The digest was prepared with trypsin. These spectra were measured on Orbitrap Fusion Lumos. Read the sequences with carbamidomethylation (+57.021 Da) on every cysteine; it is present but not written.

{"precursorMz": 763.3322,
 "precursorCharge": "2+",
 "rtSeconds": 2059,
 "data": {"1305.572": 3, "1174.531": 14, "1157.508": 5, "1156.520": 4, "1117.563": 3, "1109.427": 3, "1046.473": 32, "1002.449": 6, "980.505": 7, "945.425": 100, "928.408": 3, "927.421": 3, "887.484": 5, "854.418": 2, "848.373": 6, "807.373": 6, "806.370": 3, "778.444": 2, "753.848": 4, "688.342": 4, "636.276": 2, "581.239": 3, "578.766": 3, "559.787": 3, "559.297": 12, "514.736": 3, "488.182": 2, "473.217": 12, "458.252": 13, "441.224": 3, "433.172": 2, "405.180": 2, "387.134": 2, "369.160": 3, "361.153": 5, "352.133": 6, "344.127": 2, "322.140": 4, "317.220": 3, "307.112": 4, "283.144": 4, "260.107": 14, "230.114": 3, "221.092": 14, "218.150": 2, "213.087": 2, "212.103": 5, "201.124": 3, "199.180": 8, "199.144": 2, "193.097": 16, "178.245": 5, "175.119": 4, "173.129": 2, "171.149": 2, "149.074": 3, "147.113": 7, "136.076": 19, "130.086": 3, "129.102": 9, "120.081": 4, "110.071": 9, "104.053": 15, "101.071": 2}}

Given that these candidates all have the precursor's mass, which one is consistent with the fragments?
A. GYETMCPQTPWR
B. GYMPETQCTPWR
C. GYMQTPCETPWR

Answer: C
Matches (b and y ions) = 5 for A, 7 for B and 13 for C.

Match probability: 0.99
Marked peaks: 175.119 is y1, 458.252 is y3, 559.297 is y4, 688.342 is y5, 848.373 is y6, 945.425 is y7, 473.217 is y7^2, 1046.473 is y8, 1174.531 is y9, 1305.572 is y10, 221.092 is b2, 352.133 is b3, 581.239 is b5, 441.224 is y3-NH3, 927.421 is y7-H2O, 514.736 is y8-H2O^2, 1156.520 is y9-H2O, 1157.508 is y9-NH3, 578.766 is y9-H2O^2, 193.097 is a2, 212.103 is int(QT-H2O), 230.114 is int(QT), 260.107 is int(MQ), 361.153 is int(MQT), 387.134 is int(PCE), 488.182 is int(TPCE), 101.071 is imm. Q, 104.053 is imm. M, 136.076 is imm. Y